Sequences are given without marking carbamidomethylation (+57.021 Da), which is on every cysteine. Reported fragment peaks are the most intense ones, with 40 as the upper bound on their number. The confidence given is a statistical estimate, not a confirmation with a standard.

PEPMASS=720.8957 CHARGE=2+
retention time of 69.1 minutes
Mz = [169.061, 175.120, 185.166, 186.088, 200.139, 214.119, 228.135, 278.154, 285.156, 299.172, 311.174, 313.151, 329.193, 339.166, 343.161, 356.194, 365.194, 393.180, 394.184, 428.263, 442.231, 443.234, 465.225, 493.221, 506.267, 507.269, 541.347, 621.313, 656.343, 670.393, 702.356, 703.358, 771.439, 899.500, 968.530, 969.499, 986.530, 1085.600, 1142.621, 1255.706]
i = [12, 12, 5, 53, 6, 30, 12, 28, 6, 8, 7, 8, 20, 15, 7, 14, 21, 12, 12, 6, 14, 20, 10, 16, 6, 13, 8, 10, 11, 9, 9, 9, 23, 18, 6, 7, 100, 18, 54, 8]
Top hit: ANLGVSQTELVGPR, 99%
Modifications: none
Theoretical neutral mass: 1439.7732 Da
Mass error: +2.5 ppm
Intensity explained: 62%
Cleavages seen: 11 of 13
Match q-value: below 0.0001
Neutral mass: 1439.777 Da
Order not shown by the fragments: A1-N2, G12-P13
Marked peaks: {"y_1+": 175.12, "y_3+": 329.19, "y_4+": 428.26, "y_5+": 541.35, "y_6+": 670.39, "y_7+": 771.44, "y_8+": 899.50, "y_9+": 986.53, "y_10+": 1085.60, "y_11+": 1142.62, "y_12+": 1255.71, "b_2+": 186.09, "b_3+": 299.17, "b_4+": 356.19, "y_9-NH3+": 969.50, "b_2-NH3+": 169.06, "b_4-NH3+": 339.17, "int NL-CO": 200.14, "int NL": 228.14, "int NLG": 285.16}

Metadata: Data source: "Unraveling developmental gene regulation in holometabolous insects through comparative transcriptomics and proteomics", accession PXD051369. In terms of species, the sample is from Bombyx mori. Conditions of this sample: material: whole animal; time: pupa, day 3 post-pupation; stage: pupa. Proteolysis: trypsin. Instrument = Orbitrap Exploris 480; fragmentation = HCD.